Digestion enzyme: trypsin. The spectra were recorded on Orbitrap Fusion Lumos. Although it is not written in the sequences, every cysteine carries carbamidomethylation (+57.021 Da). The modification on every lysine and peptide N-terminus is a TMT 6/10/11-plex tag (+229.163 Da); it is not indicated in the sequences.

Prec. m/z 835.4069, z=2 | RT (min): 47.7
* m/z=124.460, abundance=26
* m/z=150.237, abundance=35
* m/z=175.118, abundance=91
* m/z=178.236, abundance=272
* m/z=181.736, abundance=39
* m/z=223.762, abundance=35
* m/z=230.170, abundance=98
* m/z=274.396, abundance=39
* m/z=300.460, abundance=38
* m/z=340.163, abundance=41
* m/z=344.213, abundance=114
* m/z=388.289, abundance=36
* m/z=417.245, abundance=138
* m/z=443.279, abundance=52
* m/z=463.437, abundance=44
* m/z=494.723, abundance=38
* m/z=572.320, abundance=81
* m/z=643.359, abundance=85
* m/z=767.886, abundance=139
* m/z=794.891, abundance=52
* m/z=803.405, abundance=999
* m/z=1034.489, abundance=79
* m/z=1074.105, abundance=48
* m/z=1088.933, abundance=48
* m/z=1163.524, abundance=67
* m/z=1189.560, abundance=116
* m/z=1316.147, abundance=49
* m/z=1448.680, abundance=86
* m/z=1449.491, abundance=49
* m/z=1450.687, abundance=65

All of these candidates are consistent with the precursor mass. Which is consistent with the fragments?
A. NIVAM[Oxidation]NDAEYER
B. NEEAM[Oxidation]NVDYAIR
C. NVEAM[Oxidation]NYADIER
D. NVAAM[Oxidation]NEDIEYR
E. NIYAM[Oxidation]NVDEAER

C, namely NVEAM[Oxidation]NYADIER.

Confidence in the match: secure
Identified fragments:
175.118,y(1)
230.170,cleaved tag
344.213,b(1)
417.245,y(3)
443.279,b(2)
572.320,b(3)
643.359,b(4)
803.405,prec-CH4SO²⁺
1034.489,y(9)-CH4SO
1163.524,y(10)-CH4SO
1189.560,b(9)-CH4SO